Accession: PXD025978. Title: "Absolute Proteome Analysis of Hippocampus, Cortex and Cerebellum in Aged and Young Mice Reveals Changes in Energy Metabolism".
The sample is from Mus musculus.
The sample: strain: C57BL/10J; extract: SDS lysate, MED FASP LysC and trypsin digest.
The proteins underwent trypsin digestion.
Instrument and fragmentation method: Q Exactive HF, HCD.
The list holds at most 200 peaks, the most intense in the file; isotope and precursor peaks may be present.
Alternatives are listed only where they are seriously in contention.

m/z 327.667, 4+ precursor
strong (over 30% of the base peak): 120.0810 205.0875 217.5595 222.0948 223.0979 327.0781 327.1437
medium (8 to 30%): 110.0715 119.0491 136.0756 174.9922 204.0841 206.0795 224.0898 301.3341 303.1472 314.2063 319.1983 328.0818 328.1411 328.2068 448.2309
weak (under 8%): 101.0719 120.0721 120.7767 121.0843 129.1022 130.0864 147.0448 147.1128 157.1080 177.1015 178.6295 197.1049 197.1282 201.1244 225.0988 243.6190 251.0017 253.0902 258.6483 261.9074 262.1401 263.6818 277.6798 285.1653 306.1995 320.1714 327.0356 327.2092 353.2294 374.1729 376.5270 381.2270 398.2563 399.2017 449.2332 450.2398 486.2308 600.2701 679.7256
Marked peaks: 101.07 = Q immonium, 110.07 = H immonium, 120.08 = F immonium, 121.08 = F immonium iso1, 129.10 = y1-H2O, 130.09 = y1-NH3, 136.08 = Y immonium, 147.11 = y1, 243.62 = y4^2+, 262.14 = y2, 303.15 = b2-NH3, 320.17 = b2, 374.17 = y6^2+, 399.20 = y3, 448.23 = b3, 449.23 = b3 iso1, 486.23 = y4, 600.27 = y5
Best candidate: YRQLFNSHDK
Estimated confidence: 0.99
Modifications: none
Backbone bonds with an ion: 8 of 9
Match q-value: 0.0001
Protein's organism: Mus musculus